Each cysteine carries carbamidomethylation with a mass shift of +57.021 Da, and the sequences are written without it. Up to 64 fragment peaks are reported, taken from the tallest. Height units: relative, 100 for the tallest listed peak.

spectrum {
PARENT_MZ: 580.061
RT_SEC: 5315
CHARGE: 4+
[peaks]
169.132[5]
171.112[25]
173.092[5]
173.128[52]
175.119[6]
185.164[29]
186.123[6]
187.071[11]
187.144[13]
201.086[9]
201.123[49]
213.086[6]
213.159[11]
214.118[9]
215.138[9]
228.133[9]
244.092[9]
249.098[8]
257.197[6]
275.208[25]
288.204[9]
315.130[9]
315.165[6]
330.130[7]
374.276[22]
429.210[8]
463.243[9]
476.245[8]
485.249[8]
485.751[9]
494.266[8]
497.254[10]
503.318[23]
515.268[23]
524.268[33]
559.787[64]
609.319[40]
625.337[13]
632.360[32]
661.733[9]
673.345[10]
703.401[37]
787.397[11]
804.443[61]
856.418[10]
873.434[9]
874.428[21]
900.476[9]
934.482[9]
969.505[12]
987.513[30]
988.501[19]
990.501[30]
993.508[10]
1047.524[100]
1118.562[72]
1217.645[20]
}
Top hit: unidentified
Measured neutral mass: 2316.215 Da

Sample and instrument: Sample details: organism: Trichodesmium; material: colonies of mixed morphology; setting: open ocean surface, subtropical Atlantic; extract: SDS protein extract, tryptic digest. Protease used: trypsin. These spectra were measured on Q Exactive HF.